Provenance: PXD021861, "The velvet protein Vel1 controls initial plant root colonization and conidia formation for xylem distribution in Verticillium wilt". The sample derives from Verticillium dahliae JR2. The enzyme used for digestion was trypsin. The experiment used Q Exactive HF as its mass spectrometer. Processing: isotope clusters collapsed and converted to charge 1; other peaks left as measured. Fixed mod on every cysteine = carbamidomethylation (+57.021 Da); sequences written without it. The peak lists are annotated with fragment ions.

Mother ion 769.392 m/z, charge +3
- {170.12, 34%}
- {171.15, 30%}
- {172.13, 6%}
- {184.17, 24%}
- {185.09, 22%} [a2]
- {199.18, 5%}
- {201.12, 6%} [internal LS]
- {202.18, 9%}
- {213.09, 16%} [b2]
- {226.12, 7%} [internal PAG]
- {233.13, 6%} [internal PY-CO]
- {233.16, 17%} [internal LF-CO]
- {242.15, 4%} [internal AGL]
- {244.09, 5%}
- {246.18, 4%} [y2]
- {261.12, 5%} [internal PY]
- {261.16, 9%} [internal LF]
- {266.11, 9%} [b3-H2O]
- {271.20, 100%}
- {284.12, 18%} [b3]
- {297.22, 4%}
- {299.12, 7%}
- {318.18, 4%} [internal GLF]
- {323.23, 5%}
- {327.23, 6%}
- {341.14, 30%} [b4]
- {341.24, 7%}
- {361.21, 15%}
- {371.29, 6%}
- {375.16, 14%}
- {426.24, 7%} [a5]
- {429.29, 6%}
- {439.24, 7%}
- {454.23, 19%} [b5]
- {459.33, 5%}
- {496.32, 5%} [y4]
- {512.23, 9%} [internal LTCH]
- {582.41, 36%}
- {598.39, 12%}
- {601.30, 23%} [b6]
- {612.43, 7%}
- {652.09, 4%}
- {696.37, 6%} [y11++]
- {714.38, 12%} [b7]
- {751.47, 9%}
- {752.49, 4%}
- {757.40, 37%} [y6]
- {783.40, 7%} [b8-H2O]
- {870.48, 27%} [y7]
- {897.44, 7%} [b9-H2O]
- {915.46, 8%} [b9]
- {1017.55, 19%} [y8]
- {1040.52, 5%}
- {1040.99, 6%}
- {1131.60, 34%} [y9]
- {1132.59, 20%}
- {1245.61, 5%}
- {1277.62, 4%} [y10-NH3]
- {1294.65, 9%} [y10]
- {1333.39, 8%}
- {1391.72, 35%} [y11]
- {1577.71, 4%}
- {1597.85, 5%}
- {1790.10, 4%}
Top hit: DPAGLFLSNPYNFLTCHLVK (99%)
Calculated monoisotopic mass: 2305.1565 Da
Intensity explained: 50%
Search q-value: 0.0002
Protein match: Velvet domain-containing protein (VDGE_30472, A0A444RU40)
Taxon: Verticillium dahliae